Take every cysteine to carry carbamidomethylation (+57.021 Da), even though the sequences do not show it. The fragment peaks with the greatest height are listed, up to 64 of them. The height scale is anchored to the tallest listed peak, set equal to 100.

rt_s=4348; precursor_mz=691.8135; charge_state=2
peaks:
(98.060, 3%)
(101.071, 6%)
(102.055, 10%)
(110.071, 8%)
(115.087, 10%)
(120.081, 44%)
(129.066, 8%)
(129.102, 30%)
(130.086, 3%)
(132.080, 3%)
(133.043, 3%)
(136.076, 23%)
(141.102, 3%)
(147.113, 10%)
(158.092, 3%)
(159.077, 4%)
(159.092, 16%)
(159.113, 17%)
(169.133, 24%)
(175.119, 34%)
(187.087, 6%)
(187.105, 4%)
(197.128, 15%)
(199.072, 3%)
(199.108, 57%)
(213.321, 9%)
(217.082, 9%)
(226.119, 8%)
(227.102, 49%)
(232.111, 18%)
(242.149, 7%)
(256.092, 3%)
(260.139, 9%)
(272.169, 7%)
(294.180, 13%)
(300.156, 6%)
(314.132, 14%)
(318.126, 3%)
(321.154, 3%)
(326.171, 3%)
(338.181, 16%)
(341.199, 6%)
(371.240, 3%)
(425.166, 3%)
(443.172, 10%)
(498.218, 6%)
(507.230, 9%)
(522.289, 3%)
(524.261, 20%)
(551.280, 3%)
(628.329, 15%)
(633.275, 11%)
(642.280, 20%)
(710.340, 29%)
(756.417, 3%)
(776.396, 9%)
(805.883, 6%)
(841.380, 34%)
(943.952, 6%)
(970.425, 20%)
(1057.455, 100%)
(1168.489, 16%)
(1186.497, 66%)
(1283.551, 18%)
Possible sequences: unassigned

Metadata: Source organism: Dreissena polymorpha. Protein cleavage by trypsin. MS used: Q Exactive HF.